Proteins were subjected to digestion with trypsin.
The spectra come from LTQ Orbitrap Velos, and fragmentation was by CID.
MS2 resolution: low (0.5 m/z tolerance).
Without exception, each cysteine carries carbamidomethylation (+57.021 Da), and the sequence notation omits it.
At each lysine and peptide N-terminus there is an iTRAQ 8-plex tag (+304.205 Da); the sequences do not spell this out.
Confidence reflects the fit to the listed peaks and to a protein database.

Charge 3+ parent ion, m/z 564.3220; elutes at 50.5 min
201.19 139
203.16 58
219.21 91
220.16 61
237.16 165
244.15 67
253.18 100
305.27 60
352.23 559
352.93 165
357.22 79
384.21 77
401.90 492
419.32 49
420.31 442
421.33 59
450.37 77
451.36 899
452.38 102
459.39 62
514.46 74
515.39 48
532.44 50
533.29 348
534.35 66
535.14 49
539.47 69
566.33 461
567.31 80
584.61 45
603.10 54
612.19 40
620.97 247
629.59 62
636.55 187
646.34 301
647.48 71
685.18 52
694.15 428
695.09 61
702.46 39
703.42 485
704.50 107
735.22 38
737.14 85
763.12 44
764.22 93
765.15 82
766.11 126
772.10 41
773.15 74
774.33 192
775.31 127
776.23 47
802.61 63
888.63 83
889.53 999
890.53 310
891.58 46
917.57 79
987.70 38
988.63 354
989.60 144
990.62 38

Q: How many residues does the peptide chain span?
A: It has 9 residues.

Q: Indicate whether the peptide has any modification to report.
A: No modifications to list.

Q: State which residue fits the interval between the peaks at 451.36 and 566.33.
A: A difference of 114.97 is observed; it matches aspartate (D), residue mass 115.03.

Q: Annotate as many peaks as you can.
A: {"352.23": "y3^2+", "401.90": "y4^2+", "420.31": "b1", "421.33": "b1 M+1", "451.36": "y1", "452.38": "y1 M+1", "459.39": "y5^2+", "533.29": "b2", "534.35": "b2 M+1", "566.33": "y2", "567.31": "y2 M+1", "620.97": "b8^2+", "636.55": "y8^2+", "646.34": "b3", "647.48": "b3 M+1", "703.42": "y3", "704.50": "y3 M+1", "802.61": "y4", "889.53": "b5", "890.53": "b5 M+1", "917.57": "y5", "988.63": "b6", "989.60": "b6 M+1"}

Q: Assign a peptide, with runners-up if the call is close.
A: DILQDVHDK (prob. 0.99)

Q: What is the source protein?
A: Nucleoporin 205 (Nup205, A0A8I5ZJ67, Rattus norvegicus), residues 1354 to 1362.